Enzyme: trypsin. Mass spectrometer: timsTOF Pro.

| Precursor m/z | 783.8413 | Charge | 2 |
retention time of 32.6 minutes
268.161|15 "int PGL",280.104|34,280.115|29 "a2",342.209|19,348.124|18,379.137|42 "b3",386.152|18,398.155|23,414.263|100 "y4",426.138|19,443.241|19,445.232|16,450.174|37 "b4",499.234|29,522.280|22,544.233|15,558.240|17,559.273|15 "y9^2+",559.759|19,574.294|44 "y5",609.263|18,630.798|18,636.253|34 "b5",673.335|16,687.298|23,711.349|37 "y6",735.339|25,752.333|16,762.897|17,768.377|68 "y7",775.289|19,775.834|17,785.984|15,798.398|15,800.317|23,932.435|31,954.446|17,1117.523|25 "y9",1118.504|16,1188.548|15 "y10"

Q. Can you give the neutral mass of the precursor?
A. 1565.668 Da, the result of (m/z minus 1.00728) times 2.

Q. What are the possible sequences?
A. C[Carbamidomethyl]FAAWYGHC[Carbamidomethyl]PGLK (very strong)

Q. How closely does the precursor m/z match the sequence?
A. The computed m/z is 783.8527; the error is therefore -14.5 ppm.

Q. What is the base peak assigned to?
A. The peak at m/z 414.263 is y4: the last 4 residues (PGLK), charge 1+.

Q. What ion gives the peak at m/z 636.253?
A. The annotation at m/z 636.253 is b5, which stands for the first 5 residues (CFAAW), charge 1+.

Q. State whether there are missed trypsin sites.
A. None present.